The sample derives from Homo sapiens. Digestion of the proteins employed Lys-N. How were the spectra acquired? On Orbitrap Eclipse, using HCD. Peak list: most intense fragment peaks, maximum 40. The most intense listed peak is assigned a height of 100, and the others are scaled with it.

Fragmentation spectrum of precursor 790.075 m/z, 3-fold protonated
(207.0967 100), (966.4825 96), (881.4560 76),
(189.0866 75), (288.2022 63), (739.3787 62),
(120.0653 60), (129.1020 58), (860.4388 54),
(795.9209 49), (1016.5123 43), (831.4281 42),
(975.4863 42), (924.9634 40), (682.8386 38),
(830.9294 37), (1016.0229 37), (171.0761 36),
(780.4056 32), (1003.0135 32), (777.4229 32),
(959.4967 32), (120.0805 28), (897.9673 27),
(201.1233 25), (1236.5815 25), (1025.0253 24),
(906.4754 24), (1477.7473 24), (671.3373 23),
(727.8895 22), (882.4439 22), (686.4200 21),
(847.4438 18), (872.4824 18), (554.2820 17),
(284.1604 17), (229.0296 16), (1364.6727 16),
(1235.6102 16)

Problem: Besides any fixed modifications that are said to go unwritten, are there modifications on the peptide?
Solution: No modifications to list.

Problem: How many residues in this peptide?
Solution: 21 residues.

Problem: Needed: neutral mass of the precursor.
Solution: By the relation M = (m/z − 1.00728) × 3, M is 2367.203 Da.

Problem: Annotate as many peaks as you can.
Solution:
* 120.0653 = y1
* 207.0967 = y2
* 129.1020 = b2 2+
* 686.4200 = b6
* 872.4824 = b8
* 1235.6102 = b11
* 1364.6727 = b12
* 682.8386 = b12 2+
* 1477.7473 = b13
* 739.3787 = b13 2+
* 795.9209 = b14 2+
* 860.4388 = b15 2+
* 924.9634 = b16 2+
* 975.4863 = b17 2+
* 1025.0253 = b18 2+
* 189.0866 = y2-H2O
* 966.4825 = b17-H2O 2+
* 1016.0229 = b18-H2O 2+
* 1016.5123 = b18-NH3 2+
* 201.1233 = internal TV
* 120.0805 = Imm-F

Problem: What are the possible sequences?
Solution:
1. KKTSQIGESFEEILEETVIST: secure

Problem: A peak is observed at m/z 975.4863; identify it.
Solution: mz=975.4863; ion=b17 2+; description=the first 17 residues (KKTSQIGESFEEILEET), charge 2+

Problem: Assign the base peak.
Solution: That peak, m/z 207.0967, is y2: the last 2 residues (ST), charge 1+.

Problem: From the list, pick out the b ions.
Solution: b2, b6, b8, b11, b12, b13, b14, b15, b16, b17 and b18.

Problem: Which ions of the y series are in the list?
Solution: y1 and y2.